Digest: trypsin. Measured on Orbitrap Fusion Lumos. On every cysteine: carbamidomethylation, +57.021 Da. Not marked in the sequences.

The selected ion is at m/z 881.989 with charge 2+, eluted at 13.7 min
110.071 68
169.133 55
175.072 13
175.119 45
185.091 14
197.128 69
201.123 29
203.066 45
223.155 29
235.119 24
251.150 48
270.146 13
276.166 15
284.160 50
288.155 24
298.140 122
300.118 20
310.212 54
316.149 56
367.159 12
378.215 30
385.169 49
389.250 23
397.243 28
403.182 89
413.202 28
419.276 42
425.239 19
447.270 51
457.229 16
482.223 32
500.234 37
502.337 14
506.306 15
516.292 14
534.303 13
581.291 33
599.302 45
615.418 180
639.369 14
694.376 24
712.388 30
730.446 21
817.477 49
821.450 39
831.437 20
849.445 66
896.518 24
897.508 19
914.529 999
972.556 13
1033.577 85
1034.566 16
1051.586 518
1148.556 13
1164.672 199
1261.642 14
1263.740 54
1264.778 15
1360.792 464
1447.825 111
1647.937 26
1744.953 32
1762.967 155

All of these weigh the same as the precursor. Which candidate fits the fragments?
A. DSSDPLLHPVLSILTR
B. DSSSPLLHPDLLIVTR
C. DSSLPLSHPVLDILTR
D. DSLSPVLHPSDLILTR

D, peptide DSLSPVLHPSDLILTR. Count the b and y ions that match: 7 for A, 4 for B, 12 for C and 23 for D.

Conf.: high
Fragment matches: imm(H) = 110.071, int(PV-CO) = 169.133, a2 = 175.072, y1 = 175.119, int(SP) = 185.091, int(PV) = 197.128, int(SL) = 201.123, b2 = 203.066, int(LH-CO) = 223.155, int(HP) = 235.119, int(LH) = 251.150, y2 = 276.166, int(SPV) = 284.160, a3 = 288.155, b3-H2O = 298.140, int(PSD) = 300.118, int(PVL) = 310.212, b3 = 316.149, b4-H2O = 385.169, y3 = 389.250, int(LSPV) = 397.243, b4 = 403.182, int(PSDL) = 413.202, int(PVLH) = 447.270, b5-H2O = 482.223, b5 = 500.234, y4 = 502.337, b6-H2O = 581.291, b6 = 599.302, y5 = 615.418, int(PSDLIL) = 639.369, b7-H2O = 694.376, b7 = 712.388, y6 = 730.446, y7 = 817.477, a8 = 821.450, b8-H2O = 831.437, b8 = 849.445, y8-H2O = 896.518, y8-NH3 = 897.508, y8 = 914.529, y9-H2O = 1033.577, y9-NH3 = 1034.566, y9 = 1051.586, b11 = 1148.556, y10 = 1164.672, b12 = 1261.642, y11 = 1263.740, y12 = 1360.792, y13 = 1447.825, y15 = 1647.937, prec = 1762.967